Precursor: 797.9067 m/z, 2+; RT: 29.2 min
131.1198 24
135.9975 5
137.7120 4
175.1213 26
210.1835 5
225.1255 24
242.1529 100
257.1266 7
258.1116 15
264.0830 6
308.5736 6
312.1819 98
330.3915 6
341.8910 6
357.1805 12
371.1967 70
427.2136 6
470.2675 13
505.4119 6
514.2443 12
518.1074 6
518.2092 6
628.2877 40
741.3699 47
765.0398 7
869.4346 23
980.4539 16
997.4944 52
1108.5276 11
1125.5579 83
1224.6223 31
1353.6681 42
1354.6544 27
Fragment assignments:
m/z 175.12: y1 +R
m/z 312.18: y2 +H
m/z 427.21: y3 +D
m/z 514.24: y4 +S
m/z 628.29: y5 +N
m/z 741.37: y6 +L
m/z 869.43: y7 +Q
m/z 997.49: y8 +Q
m/z 1125.56: y9 +Q
m/z 1224.62: y10 +V
m/z 1353.67: y11 +E
m/z 242.15: b2 +LQ
m/z 371.20: b3 +E
m/z 470.27: b4 +V
m/z 1108.53: y9-NH3
m/z 225.13: b2-NH3
m/z 257.13: QQ internal
m/z 258.11: QE internal
m/z 357.18: QEV internal
Possible sequences:
  LQEVQQQLNSDHR - firm
Chemical formula: C65H107N23O24
Monoisotopic mass: 1593.7859 Da
Explained intensity: 85%
Residues the ladder does not order: L1-Q2

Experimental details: Source organism: Homo sapiens. MS2 fragmentation method: HCD.